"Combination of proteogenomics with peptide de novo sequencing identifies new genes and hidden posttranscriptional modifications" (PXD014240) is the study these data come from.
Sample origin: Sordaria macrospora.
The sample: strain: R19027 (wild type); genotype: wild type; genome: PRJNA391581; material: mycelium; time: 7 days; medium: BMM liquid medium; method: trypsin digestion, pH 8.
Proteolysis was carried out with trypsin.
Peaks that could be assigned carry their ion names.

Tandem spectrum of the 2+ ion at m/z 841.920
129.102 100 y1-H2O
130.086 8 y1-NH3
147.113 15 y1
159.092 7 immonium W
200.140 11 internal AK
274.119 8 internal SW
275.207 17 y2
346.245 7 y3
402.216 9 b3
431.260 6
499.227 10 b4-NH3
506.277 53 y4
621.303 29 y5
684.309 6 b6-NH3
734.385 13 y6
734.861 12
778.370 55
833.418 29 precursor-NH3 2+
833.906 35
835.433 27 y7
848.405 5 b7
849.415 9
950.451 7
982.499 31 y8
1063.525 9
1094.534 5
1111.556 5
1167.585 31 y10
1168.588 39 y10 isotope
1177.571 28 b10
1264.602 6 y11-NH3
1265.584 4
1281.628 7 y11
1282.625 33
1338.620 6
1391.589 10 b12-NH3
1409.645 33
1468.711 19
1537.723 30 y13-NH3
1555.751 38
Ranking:
* KSWNGQFTIDC[+57.0215]AKK (confident, 99%)
Matched intensity: 66%
Backbone bonds with an ion: 10 of 13
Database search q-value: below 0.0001
Precursor neutral mass: 1681.825 Da
Stretches of unproven order: K1-W3, G5-Q6